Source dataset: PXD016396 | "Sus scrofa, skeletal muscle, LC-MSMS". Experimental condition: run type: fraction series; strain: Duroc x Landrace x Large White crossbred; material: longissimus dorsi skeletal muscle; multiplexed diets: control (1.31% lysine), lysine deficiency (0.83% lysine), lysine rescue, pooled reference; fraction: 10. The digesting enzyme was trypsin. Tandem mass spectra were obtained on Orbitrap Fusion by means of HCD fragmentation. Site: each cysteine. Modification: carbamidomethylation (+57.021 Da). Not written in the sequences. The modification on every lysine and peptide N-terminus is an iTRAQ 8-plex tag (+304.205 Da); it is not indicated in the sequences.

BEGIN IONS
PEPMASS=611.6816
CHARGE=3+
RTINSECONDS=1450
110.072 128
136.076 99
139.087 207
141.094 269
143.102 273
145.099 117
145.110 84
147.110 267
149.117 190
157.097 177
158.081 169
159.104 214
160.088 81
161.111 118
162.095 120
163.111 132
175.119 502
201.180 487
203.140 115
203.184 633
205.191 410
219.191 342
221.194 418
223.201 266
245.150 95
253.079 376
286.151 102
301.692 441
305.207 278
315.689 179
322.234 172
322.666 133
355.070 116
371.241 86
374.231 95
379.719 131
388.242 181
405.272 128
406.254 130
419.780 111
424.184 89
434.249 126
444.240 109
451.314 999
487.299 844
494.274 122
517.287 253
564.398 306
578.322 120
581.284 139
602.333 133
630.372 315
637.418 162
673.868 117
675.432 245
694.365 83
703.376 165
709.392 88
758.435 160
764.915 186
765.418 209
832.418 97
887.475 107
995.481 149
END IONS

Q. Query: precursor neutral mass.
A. First m/z − 1.00728, then × 3: 1832.023 Da.

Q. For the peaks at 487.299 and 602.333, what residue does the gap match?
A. Subtraction gives 115.034, which matches the residue mass of aspartate (D) (115.027).

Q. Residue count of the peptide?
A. It has 10 residues.

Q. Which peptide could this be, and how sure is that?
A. {"TKYETDAIQR": "secure, 99%"}

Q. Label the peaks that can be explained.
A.
175.119  y1
487.299  y4
602.333  y5
703.376  y6
832.418  y7
995.481  y8
419.780  b2 2+
673.868  b6 2+
709.392  b7 2+
286.151  y2-NH3
136.076  immonium Y

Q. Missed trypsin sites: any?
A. 1, on the C-terminal side of K2.

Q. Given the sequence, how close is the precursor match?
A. From the calculated m/z, 611.6824, an error of -1.3 ppm follows.

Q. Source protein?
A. Myosin-2 (MYH2, Q9TV63), residues 1377 to 1386; number of other genes with the same peptide: 42.